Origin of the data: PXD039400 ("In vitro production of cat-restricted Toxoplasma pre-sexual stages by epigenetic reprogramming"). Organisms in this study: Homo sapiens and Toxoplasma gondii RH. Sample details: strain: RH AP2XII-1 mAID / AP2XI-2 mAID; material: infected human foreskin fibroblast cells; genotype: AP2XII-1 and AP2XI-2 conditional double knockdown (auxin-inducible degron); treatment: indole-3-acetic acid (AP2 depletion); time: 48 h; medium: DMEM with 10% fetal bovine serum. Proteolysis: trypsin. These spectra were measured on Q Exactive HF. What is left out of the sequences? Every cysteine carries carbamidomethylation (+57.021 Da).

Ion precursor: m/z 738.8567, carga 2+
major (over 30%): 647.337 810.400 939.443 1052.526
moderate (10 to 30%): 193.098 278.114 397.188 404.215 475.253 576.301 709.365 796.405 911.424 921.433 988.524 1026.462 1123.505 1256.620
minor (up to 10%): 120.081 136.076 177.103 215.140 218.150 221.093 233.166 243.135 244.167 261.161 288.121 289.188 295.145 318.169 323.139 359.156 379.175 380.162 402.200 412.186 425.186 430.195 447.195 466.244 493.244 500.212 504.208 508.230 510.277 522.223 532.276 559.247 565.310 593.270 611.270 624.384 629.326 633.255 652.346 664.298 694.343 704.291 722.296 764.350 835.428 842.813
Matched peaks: y2 at 218.15; y3 at 289.19; y4 at 404.22; y5 at 475.25; y6 at 576.30; y7 at 647.34; y8 at 810.40; y9 at 939.44; y10 at 1052.53; y12 at 1256.62; b2 at 221.09; b3 at 278.11; b4 at 425.19; y7-H2O at 629.33; y8-NH3²⁺ at 397.19; y9-H2O at 921.43; a2 at 193.10; int(IE-CO) at 215.14; int(FI-CO) at 233.17; int(IE) at 243.14; int(FI) at 261.16; int(TAD) at 288.12; int(ATAD) at 359.16; immonium F at 120.08; immonium Y at 136.08
Peptide matches:
1. GYGFIEYATADAAK: firm, 99%
Formula: C68H97N15O22; Precursor mass error: +3.8 ppm; Intensity explained: 70%; Cleavages seen: 11 of 13; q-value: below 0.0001; Source protein: RNA recognition motif-containing protein (BN1205_046590, B9PUI6); Protein positions: 292-305; Taxon: Toxoplasma gondii; Measured neutral mass: 1475.699 Da; Order not shown by the fragments: G1-Y2, A13-K14